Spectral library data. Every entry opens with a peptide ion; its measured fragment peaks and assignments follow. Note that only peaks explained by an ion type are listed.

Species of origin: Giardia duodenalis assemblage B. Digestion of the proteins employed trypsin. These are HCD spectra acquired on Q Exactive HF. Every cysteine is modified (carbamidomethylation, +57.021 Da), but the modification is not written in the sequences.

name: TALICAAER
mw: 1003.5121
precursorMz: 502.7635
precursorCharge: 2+
Mz: [74.061, 84.045, 86.097, 133.043, 145.097, 157.133, 158.092, 173.092, 175.119, 185.129, 199.180, 227.176, 268.166, 286.175, 375.198, 446.235, 589.235, 606.265, 719.349, 832.434]
ab: [13.1, 5.3, 100.0, 6.4, 59.2, 4.3, 3.7, 80.7, 31.0, 5.7, 26.6, 10.0, 3.3, 28.7, 5.8, 18.4, 5.9, 85.3, 51.7, 28.8]
label: ["a1", "immonium E-H2O", "immonium L/I", "immonium C(cam)", "a2", "internal-AL-CO", "y1-NH3", "b2", "y1", "internal-AL", "internal-LI-CO", "internal-LI", "b3-H2O", "b3", "y3", "y4", "y5-NH3", "y5", "y6", "y7"]
Match probability: 99%

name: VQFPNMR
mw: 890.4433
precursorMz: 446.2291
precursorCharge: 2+
Mz: [70.066, 72.082, 84.045, 87.056, 104.054, 120.081, 158.093, 175.119, 200.139, 211.107, 212.103, 228.134, 259.132, 306.161, 403.175, 420.202, 500.230, 517.256, 664.323, 775.353, 792.385]
ab: [47.2, 100.0, 6.1, 5.5, 2.9, 14.6, 2.9, 16.3, 2.9, 24.8, 6.4, 41.7, 13.8, 4.0, 3.4, 3.8, 3.7, 48.8, 56.9, 5.5, 4.1]
label: ["immonium P", "immonium V", "immonium Q-NH3", "immonium N", "immonium M", "immonium F", "y1-NH3", "y1", "a2", "b2-NH3", "internal-PN", "b2", "y4²⁺", "y2", "y3-NH3", "y3", "y4-NH3", "y4", "y5", "y6-NH3", "y6"]
Match probability: 99%

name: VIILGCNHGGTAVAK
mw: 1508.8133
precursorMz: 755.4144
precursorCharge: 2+
Mz: [110.071, 129.102, 130.086, 133.043, 145.098, 147.113, 173.092, 185.165, 199.180, 200.139, 213.160, 218.150, 227.175, 242.150, 317.218, 326.243, 388.257, 439.326, 507.742, 536.253, 546.323, 592.795, 603.349, 649.337, 705.880, 740.402, 854.453, 1014.476, 1053.495, 1071.501, 1166.578, 1167.557, 1175.602, 1184.588, 1193.602, 1292.666, 1297.666, 1363.712]
ab: [2.5, 19.6, 7.3, 2.7, 3.5, 22.4, 6.6, 50.9, 10.7, 7.6, 100.0, 33.2, 9.9, 3.1, 5.7, 43.2, 3.9, 4.5, 3.1, 11.7, 2.7, 24.4, 14.5, 27.3, 5.2, 9.1, 7.5, 6.9, 4.2, 55.8, 3.1, 4.6, 4.2, 31.0, 8.7, 8.6, 17.5, 5.3]
label: ["immonium H", "y1-H2O", "y1-NH3", "immonium C(cam)", "internal-TA-CO", "y1", "internal-TA", "a2", "internal-II-CO", "y2-H2O", "b2", "y2", "internal-II", "internal-AVA", "y3", "b3", "y4", "b4", "y10²⁺", "y11²⁺", "y6", "y12²⁺", "y7", "y13²⁺", "y14²⁺", "y8", "y9", "y10", "y11-H2O", "y11", "y12-H2O", "y12-NH3", "b12-H2O", "y12", "b12", "b13", "y13", "b14"]
Match probability: 99%